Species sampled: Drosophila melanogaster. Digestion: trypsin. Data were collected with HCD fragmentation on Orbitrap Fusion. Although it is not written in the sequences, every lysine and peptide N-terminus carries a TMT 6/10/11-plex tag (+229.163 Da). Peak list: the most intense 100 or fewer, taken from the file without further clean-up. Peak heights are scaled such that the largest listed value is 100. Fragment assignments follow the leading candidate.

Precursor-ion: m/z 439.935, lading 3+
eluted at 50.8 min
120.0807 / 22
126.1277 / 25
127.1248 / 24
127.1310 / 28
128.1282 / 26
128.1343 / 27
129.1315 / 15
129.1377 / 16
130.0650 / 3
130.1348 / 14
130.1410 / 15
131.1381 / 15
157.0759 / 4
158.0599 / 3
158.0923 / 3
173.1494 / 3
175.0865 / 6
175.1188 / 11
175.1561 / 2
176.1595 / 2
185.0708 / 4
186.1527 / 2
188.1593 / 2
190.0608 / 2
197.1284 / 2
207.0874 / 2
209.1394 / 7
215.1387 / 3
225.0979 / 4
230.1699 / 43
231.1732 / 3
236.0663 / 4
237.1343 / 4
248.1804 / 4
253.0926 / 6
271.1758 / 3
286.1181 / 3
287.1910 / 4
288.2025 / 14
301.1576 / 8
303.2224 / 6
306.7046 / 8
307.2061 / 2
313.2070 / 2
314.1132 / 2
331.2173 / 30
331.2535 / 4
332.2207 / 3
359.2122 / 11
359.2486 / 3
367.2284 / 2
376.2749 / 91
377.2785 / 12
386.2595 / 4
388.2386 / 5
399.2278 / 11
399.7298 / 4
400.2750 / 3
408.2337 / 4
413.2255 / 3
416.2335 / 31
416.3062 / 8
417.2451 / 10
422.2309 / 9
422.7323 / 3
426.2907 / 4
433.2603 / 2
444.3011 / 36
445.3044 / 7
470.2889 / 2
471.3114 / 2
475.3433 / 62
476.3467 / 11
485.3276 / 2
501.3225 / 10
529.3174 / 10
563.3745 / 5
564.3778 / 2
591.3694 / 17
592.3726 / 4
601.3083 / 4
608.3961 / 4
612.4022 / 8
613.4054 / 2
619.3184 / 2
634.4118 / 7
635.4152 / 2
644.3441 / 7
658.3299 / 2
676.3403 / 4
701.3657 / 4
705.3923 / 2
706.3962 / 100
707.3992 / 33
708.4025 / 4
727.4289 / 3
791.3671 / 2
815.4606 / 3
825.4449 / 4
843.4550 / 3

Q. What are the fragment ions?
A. 376.27 is y1, 475.34 is y2, 612.40 is y3, 306.70 is y3++, 727.43 is y4, 331.22 is b1, 444.30 is b2, 591.37 is b3, 706.40 is b4, 843.46 is b5, 422.23 is b5++, 359.25 is y1-NH3, 426.29 is b2-H2O, 825.44 is b5-H2O, 413.23 is b5-H2O++, 303.22 is a1, 416.31 is a2, 563.37 is a3, 815.46 is a5, 209.14 is HV-CO internal, 225.10 is DH-CO internal, 237.13 is HV internal, 253.09 is DH internal, 120.08 is F immonium, 230.17 is whole tag, 126.13 is reporter ion, 127.12 is reporter ion, 127.13 is reporter ion, 128.13 is reporter ion, 128.13 is reporter ion, 129.13 is reporter ion, 129.14 is reporter ion, 130.13 is reporter ion, 130.14 is reporter ion, 131.14 is reporter ion, 231.17 is whole tag M+1, 307.21 is y3++ M+1, 332.22 is b1 M+1, 377.28 is y1 M+1, 422.73 is b5++ M+1, 445.30 is b2 M+1, 476.35 is y2 M+1, 564.38 is a3 M+1, 592.37 is b3 M+1, 613.41 is y3 M+1, 707.40 is b4 M+1, 708.40 is b4 M+2

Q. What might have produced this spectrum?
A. TLFDHVK
Confidence: almost certain
Alternatives: nothing close

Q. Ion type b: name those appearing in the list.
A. b1, b2, b3, b4 and b5.

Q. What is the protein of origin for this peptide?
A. Acyl-CoA-binding domain-containing protein 6 (Acbp-Ank, Q9VRG6), residues 120 to 126.